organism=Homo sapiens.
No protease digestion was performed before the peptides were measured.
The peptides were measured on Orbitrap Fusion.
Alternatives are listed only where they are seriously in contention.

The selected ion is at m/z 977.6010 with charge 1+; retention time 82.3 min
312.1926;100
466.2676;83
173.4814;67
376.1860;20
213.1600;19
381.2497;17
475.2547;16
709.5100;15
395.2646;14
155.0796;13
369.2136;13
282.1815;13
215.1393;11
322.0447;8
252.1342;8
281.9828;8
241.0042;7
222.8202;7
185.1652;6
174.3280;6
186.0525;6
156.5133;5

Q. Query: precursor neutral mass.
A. Multiplying (m/z − 1.00728) by 1 gives a neutral mass of 976.594 Da.

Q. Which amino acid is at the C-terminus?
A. It is valine (V).

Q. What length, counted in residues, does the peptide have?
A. Residues: 10.

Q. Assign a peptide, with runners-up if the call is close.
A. VLLSVPGPPV, near certain

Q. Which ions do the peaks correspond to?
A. 215.1393 is y2 | 312.1926 is y3 | 369.2136 is y4 | 466.2676 is y5 | 213.1600 is b2 | 185.1652 is a2 | 252.1342 is int PGP

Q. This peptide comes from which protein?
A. Fibroblast growth factor receptor 4 (FGFR4, P22455), residues 10 to 19.

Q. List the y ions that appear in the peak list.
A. y2, y3, y4 and y5.

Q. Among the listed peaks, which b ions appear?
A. b2.